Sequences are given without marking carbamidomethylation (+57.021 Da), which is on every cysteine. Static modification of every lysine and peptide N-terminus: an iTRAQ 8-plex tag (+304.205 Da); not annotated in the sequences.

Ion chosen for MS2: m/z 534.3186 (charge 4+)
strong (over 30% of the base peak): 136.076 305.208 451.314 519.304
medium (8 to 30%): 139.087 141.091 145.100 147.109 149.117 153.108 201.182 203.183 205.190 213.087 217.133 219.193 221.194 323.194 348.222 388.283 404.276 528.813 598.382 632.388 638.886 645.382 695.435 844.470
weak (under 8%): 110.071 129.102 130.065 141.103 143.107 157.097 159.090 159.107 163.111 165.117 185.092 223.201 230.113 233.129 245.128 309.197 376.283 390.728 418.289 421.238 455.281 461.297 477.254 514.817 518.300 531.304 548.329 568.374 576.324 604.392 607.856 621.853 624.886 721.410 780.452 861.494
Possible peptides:
  VDLPDKYPFK (high, 99%)
Modifications: only the fixed ones; Theoretical neutral mass: 2133.2602 Da; Error: -7.0 ppm; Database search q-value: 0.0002; Residues the ladder does not order: P4-D5
Peak assignments:
mz,ion
136.076,immonium Y
185.092,internal PD-CO
213.087,internal PD
217.133,internal PF-CO
245.128,internal PF
305.208,whole tag
348.222,y_3^2+
376.283,a_1
404.276,b_1
421.238,y_4-NH3^2+
451.314,y_1
519.304,b_2
548.329,internal DK
598.382,y_2
604.392,a_3
632.388,b_3
638.886,b_6^2+
645.382,internal PDK
695.435,y_3
844.470,b_5

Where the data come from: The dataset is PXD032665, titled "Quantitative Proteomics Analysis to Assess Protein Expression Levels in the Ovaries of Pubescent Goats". This one is from Capra hircus. Cleaved with trypsin. Spectrometer: Q Exactive HF.